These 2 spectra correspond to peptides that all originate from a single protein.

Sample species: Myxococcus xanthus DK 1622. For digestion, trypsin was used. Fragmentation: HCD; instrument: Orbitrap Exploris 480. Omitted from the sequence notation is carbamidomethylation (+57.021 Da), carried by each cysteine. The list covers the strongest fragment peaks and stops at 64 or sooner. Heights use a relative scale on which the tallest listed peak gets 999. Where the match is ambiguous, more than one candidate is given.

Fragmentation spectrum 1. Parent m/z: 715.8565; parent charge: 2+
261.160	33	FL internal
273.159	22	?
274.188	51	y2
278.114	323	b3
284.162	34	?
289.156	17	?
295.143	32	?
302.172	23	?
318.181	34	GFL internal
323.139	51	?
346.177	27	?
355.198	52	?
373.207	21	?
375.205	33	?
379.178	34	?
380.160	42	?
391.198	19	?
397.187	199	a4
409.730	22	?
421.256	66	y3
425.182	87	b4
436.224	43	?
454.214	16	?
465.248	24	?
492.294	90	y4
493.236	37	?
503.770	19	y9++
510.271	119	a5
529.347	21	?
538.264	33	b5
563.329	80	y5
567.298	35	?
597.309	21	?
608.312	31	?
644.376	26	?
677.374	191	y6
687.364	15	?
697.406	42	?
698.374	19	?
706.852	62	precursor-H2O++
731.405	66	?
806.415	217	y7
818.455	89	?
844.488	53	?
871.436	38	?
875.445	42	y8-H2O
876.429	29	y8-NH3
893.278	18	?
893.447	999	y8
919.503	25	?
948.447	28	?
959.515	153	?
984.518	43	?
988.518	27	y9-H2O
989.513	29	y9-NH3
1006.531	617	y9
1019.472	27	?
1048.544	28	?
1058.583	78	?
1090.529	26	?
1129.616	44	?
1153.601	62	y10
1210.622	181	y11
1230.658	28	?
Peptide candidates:
- GYGFLSENAAFVR (confidence 99%)

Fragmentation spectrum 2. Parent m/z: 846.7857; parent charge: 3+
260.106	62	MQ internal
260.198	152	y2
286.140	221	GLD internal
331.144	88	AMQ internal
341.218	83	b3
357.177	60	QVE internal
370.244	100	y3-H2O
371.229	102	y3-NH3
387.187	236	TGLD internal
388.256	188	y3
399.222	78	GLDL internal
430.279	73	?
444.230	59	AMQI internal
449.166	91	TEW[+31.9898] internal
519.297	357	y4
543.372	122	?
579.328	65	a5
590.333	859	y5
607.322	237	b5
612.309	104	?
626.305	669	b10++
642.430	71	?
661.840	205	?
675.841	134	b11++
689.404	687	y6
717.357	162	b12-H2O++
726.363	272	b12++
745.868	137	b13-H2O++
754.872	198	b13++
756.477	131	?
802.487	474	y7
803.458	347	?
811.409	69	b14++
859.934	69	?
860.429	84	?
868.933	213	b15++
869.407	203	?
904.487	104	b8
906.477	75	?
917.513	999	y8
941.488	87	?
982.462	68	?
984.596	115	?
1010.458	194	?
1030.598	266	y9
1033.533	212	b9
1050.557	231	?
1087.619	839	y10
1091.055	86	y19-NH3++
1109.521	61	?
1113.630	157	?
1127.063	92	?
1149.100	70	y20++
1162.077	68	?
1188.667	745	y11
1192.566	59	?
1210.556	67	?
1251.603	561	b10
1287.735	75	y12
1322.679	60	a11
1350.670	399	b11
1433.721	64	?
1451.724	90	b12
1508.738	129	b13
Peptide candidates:
- LQVEHPVTEW[+31.9898]VTGLDLVAMQIK (confidence 90%)

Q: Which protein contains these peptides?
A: Propionyl-CoA carboxylase, alpha subunit (pccA, Q1DDA2).

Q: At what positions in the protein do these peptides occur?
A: GYGFLSENAAFVR (83-95), LQVEHPVTEWVTGLDLVAMQIK (295-316).

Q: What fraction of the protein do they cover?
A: Residue count: 35 covered of 505 total (7%).